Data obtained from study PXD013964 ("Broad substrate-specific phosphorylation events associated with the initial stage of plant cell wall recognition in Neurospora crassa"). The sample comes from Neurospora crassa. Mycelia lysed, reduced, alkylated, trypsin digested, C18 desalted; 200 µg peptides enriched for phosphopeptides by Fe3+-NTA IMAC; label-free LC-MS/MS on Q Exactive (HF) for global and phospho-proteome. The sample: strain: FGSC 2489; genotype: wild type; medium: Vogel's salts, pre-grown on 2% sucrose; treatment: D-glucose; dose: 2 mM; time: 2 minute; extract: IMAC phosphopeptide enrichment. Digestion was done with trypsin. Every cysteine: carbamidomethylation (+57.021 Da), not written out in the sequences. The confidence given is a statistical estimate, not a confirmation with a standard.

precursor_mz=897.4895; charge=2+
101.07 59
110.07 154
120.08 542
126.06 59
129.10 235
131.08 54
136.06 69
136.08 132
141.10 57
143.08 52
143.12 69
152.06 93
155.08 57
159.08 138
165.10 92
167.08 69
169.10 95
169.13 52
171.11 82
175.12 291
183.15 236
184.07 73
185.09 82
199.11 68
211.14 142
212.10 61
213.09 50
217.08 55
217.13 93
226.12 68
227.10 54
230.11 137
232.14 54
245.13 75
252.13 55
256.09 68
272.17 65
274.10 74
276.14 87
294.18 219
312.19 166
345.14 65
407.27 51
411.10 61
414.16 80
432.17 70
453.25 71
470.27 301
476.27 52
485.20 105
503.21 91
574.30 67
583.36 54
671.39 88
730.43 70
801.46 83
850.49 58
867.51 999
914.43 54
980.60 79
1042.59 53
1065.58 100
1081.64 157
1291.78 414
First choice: ASDTGAPITIPVGPATLGR
Estimated probability: 99%
Modified residues: none | Monoisotopic mass: 1792.9683 Da | Share of listed intensity explained: 46% | Stretches of unproven order: A1-S2, T4-G5, P7-I8, P11-V12, G13-L17
Peak assignments: 131.08 = a2, 159.08 = b2, 175.12 = y1, 212.10 = internal-TGA-H2O, 226.12 = internal-GAP, 230.11 = internal-TGA, 232.14 = y2, 256.09 = b3-H2O, 274.10 = b3, 294.18 = internal-PIT-H2O, 312.19 = internal-PIT, 345.14 = internal-DTGA, 414.16 = b5-H2O, 432.17 = b5, 485.20 = b6-H2O, 503.21 = b6, 671.39 = y7, 850.49 = y9-NH3, 867.51 = y9, 980.60 = y10, 1081.64 = y11, 1291.78 = y13